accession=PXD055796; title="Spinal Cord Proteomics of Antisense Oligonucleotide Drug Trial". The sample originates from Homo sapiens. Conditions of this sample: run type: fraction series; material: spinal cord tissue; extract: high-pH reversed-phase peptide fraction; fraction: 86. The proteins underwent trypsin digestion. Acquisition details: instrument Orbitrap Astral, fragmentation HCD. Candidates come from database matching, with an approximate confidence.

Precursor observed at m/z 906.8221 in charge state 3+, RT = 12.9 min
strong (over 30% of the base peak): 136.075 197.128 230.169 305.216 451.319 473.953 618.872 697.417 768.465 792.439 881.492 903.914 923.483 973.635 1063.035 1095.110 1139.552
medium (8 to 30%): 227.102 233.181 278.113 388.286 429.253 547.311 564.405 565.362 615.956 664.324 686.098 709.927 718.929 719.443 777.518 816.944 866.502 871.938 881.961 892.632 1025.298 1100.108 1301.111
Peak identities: 451.319 is y1, 973.635 is y6, 792.439 is b5, 136.075 is imm Y, 305.216 is intact tag, 923.483 is b6, 1139.552 is b8, 564.405 is y2, 777.518 is y4
Match: [+304.2071]-TTGLDMSEYNSEIPVVNLK[+304.2071] [good, 90%]
Modifications: a TMTpro tag on the N-terminus and a TMTpro tag on K19
Theoretical neutral mass: 2717.4443 Da
Intensity explained: 36%
Bond coverage: 7 of 18
Organism: Homo sapiens
Residues the ladder does not order: T1-D5, S7-E8, Y9-I13, P14-V15, V16-N17